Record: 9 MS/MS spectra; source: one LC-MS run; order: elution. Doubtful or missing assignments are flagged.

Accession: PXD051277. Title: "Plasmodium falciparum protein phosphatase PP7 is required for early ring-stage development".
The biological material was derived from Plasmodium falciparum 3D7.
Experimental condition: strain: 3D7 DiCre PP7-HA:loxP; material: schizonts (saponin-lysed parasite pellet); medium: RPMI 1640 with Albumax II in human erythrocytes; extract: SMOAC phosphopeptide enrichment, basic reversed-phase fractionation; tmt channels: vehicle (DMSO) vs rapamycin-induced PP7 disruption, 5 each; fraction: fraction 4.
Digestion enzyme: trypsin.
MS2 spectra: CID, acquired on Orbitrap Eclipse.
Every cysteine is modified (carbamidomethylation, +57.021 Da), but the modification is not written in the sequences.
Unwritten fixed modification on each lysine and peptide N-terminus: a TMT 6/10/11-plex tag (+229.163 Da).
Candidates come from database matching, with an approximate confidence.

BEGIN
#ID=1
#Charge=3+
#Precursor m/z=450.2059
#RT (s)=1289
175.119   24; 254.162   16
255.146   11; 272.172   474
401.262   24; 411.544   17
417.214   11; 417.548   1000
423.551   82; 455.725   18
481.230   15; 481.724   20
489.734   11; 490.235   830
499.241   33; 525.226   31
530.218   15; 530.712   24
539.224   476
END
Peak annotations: 175.119 y1, 254.162 y2-18, 255.146 y2-17, 272.172 y2, 417.548 precursor-98^3, 455.725 b5^2, 490.235 b6-98^2, 530.218 b6-18^2, 530.712 b6-17^2, 539.224 b6^2
Hits:
  CYSNRS(ph)PR (confidence 0.90)
Chemical formula: C49[13C]4H87N17[15N]O19PS
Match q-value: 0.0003
Measured neutral mass: 1347.596 Da

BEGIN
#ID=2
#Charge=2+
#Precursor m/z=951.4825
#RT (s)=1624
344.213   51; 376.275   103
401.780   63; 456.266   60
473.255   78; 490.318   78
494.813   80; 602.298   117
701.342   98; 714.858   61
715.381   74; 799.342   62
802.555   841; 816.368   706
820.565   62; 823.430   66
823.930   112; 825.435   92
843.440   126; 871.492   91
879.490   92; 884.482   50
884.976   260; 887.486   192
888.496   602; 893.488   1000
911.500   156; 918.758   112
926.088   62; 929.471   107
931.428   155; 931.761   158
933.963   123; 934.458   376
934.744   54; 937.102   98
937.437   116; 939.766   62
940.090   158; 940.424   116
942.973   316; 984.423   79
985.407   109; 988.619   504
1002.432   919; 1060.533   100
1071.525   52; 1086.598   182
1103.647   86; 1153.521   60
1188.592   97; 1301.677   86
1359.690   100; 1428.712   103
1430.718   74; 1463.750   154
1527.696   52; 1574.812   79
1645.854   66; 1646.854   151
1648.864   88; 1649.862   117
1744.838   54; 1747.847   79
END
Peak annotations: 344.213 b1, 376.275 y1, 494.813 y5-98^2, 701.342 b4, 714.858 b9-98^2, 799.342 b5-17, 802.555 y3-98, 816.368 b5, 942.973 precursor-17^2, 984.423 b7-18, 985.407 b7-17, 988.619 y5-98, 1002.432 b7, 1086.598 y5, 1103.647 y6-98, 1359.690 b8, 1428.712 b9-98
Hits:
  NNNEDADKS(ph)K (confidence 0.99)
Chemical formula: C67[13C]12H132N18[15N]3O30P
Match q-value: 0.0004
Measured neutral mass: 1900.950 Da
Further peaks fit a co-eluting peptide: NEELQNNNNNNK, charge 2, m/z 951.99; its peaks: 473.255 b2, 490.318 y2, 602.298 b3, 715.381 b4, 843.440 b5, 1060.533 y7, 1071.525 b7, 1188.592 y8, 1301.677 y9, 1430.718 y10, 1527.696 b11

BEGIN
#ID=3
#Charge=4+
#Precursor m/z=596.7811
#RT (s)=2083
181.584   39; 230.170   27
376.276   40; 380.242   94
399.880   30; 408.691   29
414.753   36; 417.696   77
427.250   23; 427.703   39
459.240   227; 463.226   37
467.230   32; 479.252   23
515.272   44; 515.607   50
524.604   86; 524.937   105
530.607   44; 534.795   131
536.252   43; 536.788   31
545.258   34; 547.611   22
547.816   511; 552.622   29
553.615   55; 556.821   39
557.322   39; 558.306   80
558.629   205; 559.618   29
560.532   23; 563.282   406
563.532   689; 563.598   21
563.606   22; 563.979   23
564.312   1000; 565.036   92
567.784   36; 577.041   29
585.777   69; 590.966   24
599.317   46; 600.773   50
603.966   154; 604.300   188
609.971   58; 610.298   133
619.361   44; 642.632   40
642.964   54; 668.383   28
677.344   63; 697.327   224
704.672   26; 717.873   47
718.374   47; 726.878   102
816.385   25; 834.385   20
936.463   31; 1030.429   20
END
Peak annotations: 230.170 cleaved tag, 399.880 b6^3, 408.691 y7-18^2, 417.696 y7^2, 459.240 b2, 463.226 y4, 467.230 y8^2, 534.795 b5^2, 545.258 y10-98^2, 599.317 b6^2, 610.298 y5, 642.632 y14^3, 642.964 y14^3 13C, 677.344 b8-98^2, 697.327 y6, 726.878 b9-98^2, 834.385 y7
Hits:
  NDHKDESS(ph)VHSFNSSR (confidence 0.65)
  NDHKDES(ph)SVHSFNSSR (confidence 0.35)
Measured neutral mass: 2383.095 Da

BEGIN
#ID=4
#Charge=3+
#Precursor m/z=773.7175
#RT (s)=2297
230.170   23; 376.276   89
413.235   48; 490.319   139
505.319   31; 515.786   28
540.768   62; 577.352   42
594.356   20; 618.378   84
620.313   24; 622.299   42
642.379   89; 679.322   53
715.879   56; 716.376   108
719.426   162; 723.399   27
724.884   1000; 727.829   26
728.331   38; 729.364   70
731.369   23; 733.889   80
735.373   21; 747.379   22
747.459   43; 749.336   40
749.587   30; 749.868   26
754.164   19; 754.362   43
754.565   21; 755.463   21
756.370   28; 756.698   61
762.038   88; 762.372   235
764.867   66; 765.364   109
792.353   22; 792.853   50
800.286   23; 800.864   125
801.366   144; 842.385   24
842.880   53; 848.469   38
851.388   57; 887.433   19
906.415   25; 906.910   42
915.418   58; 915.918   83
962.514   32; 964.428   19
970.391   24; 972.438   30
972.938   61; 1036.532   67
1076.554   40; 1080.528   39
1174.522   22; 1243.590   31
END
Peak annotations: 230.170 cleaved tag, 376.276 y1, 490.319 y2, 540.768 b7^2, 594.356 b3, 618.378 y3, 620.313 y8^2, 622.299 b8^2, 679.322 b9^2, 719.426 y4, 723.399 b4, 727.829 b10-17^2, 728.331 b10-17^2 13C, 792.353 b11-17^2, 800.864 b11^2, 801.366 b11^2 13C, 842.385 b12-18^2, 842.880 b12-17^2, 848.469 y5, 851.388 b12^2, 906.415 b13-18^2, 906.910 b13-17^2, 915.418 b13^2, 915.918 b13^2 13C, 962.514 y6, 972.438 b14^2, 972.938 b14^2 13C, 1076.554 y7, 1080.528 b7, 1243.590 b8
Hits:
  HNLENNEYNNETQNK (confidence 0.99)
Chemical formula: C91[13C]8H153N27[15N]2O35
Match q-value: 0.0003
Measured neutral mass: 2318.131 Da

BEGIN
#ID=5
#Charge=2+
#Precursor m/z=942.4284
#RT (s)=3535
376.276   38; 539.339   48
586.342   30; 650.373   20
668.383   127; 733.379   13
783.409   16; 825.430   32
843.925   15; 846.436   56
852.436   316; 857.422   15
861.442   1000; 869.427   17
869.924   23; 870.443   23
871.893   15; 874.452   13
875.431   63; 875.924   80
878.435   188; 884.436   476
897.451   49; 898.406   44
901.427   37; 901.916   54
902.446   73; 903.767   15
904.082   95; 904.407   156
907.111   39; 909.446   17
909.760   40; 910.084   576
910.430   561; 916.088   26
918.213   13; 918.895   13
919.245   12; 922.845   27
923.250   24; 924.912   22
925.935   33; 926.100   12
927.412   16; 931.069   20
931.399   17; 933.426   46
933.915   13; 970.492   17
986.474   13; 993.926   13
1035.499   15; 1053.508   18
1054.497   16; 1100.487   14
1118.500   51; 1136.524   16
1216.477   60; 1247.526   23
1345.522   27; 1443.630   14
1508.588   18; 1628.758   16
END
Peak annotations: 376.276 y1, 539.339 y2, 586.342 b3, 650.373 y3-18, 668.383 y3, 733.379 b4, 783.409 y4, 897.451 y5, 910.430 precursor-64^2, 933.426 precursor-18^2, 933.915 precursor-17^2, 1053.508 y7-98, 1118.500 b8-98, 1216.477 b8, 1345.522 b9, 1443.630 y10-98, 1508.588 b10
Hits:
  LNEM(ox)S(ph)SNDEYK (confidence 0.60)
  LNEM(ox)SS(ph)NDEYK (confidence 0.30)
Measured neutral mass: 1882.842 Da

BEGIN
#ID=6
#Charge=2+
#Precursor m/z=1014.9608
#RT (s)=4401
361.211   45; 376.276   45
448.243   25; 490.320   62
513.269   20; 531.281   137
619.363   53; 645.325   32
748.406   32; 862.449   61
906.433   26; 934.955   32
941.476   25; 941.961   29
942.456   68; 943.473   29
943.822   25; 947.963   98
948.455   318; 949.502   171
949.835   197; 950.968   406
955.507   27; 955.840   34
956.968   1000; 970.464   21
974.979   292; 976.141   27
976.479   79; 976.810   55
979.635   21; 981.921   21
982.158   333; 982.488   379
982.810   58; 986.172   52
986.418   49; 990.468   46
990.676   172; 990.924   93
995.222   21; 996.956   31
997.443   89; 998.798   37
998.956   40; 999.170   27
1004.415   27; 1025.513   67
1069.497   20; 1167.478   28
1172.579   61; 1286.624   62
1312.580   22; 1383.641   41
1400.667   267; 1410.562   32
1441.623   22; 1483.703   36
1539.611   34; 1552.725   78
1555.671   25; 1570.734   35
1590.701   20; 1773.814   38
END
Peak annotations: 361.211 b1, 376.276 y1, 448.243 b2, 490.320 y2, 531.281 b3-98, 619.363 y3, 645.325 b4-98, 748.406 y4, 862.449 y5, 906.433 b6-98, 1004.415 b6, 1025.513 y6, 1069.497 b7-98, 1167.478 b7, 1172.579 y7, 1286.624 y8, 1312.580 b9-98, 1383.641 y9-17, 1400.667 y9, 1410.562 b9, 1441.623 b10-98, 1483.703 y10-98, 1539.611 b10, 1555.671 b11-98, 1570.734 y11-98
Hits:
  MST(ph)NNFYNEENK (confidence 0.98)
Chemical formula: C78[13C]8H132N19[15N]2O31PS
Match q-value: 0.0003
Measured neutral mass: 2027.907 Da

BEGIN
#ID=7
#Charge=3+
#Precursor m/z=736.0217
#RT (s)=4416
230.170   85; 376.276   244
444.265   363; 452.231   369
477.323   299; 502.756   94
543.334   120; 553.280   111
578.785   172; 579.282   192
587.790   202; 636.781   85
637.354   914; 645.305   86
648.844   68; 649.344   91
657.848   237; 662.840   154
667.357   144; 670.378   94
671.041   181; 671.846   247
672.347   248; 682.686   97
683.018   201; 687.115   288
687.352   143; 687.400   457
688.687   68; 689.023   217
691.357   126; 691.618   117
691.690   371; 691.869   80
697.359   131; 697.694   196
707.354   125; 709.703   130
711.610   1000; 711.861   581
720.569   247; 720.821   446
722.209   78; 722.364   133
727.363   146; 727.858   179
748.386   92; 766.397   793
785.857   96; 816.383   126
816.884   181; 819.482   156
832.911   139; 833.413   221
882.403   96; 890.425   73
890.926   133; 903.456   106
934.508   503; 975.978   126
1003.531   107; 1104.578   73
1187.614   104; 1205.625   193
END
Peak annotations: 230.170 cleaved tag, 376.276 y1, 444.265 b2, 452.231 y5^2, 477.323 y2, 502.756 y6^2, 543.334 b3, 553.280 y7^2, 587.790 y8-98^2, 636.781 y8^2, 637.354 y3, 645.305 y9-98^2, 671.846 b10-98^2, 672.347 b10-98^2 13C, 748.386 y4-18, 766.397 y4, 816.383 b12-98^2, 816.884 b12-98^2 13C, 819.482 b5, 832.911 y12-98^2, 833.413 y12-98^2 13C, 890.425 y13-98^2, 890.926 y13-98^2 13C, 903.456 y5, 934.508 b6, 1003.531 b7-98, 1104.578 b8-98, 1205.625 b9-98
Hits:
  VDVYLDS(ph)TTHECTK (confidence 0.95)
Chemical formula: C86[13C]8H151N20[15N]2O34PS
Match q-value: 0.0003
Measured neutral mass: 2205.043 Da

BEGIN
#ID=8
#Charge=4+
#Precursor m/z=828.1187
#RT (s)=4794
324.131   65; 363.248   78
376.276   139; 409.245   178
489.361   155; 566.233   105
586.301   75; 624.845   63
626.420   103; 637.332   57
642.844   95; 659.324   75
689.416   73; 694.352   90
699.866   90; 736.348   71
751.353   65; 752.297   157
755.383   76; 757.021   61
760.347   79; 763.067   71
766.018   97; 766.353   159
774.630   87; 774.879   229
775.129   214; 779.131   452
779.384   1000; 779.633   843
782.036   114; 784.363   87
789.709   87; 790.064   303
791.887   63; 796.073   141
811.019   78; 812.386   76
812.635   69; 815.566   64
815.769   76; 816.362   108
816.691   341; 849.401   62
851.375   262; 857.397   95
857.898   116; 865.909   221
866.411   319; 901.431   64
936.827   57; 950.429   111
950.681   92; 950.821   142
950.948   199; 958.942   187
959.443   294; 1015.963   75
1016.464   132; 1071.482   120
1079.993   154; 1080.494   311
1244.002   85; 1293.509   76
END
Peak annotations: 363.248 y4^2, 376.276 y1, 489.361 y2, 624.845 y9^2, 626.420 y3, 659.324 b9-98^2, 736.348 b4, 851.375 b5, 1244.002 b19-98^2
Hits:
  NYNDDQRS(ph)LSNYS(ph)DTSYGDVHLK (confidence 0.35)
  NYNDDQRS(ph)LS(ph)NYSDTSYGDVHLK (confidence 0.35)
  NYNDDQRSLS(ph)NYS(ph)DTSYGDVHLK (confidence 0.05)
Measured neutral mass: 3308.446 Da

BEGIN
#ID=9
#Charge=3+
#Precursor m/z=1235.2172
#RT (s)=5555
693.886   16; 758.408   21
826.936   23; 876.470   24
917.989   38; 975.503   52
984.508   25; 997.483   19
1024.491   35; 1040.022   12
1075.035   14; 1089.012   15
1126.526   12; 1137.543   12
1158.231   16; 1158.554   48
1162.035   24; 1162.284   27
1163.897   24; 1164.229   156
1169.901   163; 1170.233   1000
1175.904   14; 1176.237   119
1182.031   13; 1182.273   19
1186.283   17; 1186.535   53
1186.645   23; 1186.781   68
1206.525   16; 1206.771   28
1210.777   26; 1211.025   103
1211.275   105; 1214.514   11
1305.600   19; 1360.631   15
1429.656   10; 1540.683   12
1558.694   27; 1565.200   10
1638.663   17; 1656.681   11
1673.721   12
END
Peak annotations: 693.886 b8^2, 758.408 b9^2, 826.936 b10^2, 876.470 b11^2, 917.989 b12-98^2, 975.503 b13-98^2, 997.483 y8, 1024.491 b13^2, 1040.022 b14-98^2, 1089.012 b14^2, 1126.526 y9, 1360.631 y11, 1429.656 y12-98, 1558.694 y13-98, 1638.663 y13-18, 1656.681 y13, 1673.721 y14-98
Hits:
  NEEINKAEEHVT(ph)DES(ph)SFEYNQNGVFR (confidence 0.80)
  NEEINKAEEHVT(ph)DESS(ph)FEYNQNGVFR (confidence 0.10)
Measured neutral mass: 3702.630 Da